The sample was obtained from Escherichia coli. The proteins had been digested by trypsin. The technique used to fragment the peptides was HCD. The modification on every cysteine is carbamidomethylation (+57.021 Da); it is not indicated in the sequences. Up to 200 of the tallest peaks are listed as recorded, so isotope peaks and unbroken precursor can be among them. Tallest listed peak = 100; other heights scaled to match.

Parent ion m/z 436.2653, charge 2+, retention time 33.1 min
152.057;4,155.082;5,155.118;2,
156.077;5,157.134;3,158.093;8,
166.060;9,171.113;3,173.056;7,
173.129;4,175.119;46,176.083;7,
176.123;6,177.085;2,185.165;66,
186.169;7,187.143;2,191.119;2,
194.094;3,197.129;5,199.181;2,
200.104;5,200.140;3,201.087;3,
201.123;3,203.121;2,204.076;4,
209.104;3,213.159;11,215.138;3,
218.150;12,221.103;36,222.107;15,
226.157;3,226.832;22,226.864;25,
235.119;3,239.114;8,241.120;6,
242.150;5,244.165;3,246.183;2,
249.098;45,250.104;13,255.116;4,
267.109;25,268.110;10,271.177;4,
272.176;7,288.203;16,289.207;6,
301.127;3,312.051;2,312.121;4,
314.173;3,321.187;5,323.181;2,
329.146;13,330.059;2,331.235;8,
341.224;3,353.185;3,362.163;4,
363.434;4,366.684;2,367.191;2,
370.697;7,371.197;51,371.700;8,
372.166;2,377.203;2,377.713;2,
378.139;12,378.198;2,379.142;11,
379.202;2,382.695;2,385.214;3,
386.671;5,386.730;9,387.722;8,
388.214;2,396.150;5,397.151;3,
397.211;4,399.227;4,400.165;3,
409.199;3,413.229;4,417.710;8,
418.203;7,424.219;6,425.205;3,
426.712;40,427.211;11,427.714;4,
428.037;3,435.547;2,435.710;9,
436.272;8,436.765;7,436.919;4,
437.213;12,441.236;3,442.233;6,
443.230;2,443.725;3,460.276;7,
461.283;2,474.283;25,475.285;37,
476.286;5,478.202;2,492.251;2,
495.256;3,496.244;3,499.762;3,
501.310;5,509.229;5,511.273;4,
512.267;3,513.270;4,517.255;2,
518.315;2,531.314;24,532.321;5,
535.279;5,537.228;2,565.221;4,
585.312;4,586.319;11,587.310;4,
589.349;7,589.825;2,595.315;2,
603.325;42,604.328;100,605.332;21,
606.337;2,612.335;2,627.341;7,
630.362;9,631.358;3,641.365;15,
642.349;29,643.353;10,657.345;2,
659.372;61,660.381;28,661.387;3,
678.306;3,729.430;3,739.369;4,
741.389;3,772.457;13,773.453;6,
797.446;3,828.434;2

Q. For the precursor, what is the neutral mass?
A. Evaluating 2 × (m/z − 1.00728) gives 870.516 Da.

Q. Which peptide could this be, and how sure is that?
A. VIQAEIAK (confidence 0.99)

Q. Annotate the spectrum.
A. 185.17 is a2+; 186.17 is a2+ iso1; 200.14 is y2-H2O+; 201.12 is y2-NH3+; 213.16 is b2+; 218.15 is y2+; 314.17 is int AEI; 321.19 is y6-H2O++; 329.15 is int QAE; 331.24 is y3+; 386.73 is y7++; 460.28 is y4+; 461.28 is y4+ iso1; 531.31 is y5+; 532.32 is y5+ iso1; 641.37 is y6-H2O+; 642.35 is y6-NH3+; 643.35 is y6-NH3+ iso1; 659.37 is y6+; 660.38 is y6+ iso1; 661.39 is y6+ iso2; 772.46 is y7+

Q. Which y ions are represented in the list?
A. y2, y3, y4, y5, y6 and y7.

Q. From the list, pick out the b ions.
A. b2.

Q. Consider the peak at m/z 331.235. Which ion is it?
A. m/z 331.235, ion y3+, the last 3 residues (IAK), charge 1+.